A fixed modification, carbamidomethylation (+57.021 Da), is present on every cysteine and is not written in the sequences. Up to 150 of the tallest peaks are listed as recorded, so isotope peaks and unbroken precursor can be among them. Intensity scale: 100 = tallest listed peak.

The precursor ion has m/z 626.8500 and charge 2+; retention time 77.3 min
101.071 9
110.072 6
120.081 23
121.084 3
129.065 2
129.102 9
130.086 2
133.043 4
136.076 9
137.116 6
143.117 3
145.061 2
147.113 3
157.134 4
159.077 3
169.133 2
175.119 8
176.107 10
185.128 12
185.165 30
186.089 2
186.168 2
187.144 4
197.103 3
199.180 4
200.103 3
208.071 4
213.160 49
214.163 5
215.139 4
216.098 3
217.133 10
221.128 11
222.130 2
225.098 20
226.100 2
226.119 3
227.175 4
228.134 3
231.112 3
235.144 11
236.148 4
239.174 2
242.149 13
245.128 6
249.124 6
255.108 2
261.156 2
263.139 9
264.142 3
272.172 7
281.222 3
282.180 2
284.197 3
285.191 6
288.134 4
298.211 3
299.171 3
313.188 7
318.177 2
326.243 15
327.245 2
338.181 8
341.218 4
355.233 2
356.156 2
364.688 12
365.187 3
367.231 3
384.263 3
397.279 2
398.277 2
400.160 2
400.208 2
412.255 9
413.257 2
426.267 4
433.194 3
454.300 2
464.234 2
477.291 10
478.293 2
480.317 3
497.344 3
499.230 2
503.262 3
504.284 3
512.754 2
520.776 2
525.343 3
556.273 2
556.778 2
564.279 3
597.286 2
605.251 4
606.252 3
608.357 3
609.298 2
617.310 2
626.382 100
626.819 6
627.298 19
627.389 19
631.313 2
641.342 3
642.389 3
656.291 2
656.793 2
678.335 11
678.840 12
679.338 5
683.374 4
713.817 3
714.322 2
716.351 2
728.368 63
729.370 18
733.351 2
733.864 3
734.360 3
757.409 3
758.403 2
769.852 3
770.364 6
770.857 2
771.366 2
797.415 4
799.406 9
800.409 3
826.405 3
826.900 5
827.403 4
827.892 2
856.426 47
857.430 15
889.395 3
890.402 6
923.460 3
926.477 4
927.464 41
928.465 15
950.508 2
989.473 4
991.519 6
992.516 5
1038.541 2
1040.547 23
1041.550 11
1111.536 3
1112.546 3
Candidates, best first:
#1 VLLAGAPQAQQ(deam)R (55%)
#2 VLLAGAPQAQ(deam)QR (30%)
The fragments leave the site open.
Organism: Homo sapiens
Precursor neutral mass: 1251.685 Da
Fragment assignments for the leading candidate:
101.071: Q immonium
129.065: AG internal
157.134: LA-CO internal
175.119: y1
185.128: LA internal
185.165: a2
186.168: a2 M+1
199.180: LL-CO internal
200.103: QA internal
213.160: b2
214.163: b2 M+1
226.119: PQ internal
227.175: LL internal
242.149: LAG internal
298.211: LLA internal
313.188: LAGA internal
326.243: b3
327.245: b3 M+1
355.233: LLAG internal
364.688: y6++
365.187: y6++ M+1
397.279: b4
400.208: y7++
454.300: b5
464.234: y9++
497.344: a6
503.262: y4
520.776: y10++
525.343: b6
631.313: y5
728.368: y6
729.370: y6 M+1
799.406: y7
800.409: y7 M+1
856.426: y8
857.430: y8 M+1
927.464: y9
928.465: y9 M+1
1040.547: y10
1041.550: y10 M+1

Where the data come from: The sample originates from Homo sapiens. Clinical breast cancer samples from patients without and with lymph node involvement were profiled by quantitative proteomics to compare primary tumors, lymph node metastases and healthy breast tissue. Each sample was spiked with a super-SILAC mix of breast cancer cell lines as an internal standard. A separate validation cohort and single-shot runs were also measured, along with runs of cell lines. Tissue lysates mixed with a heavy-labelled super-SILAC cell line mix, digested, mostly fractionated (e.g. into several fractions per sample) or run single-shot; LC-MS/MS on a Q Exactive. Peptides were generated by digestion with trypsin. Peptides were fragmented with HCD.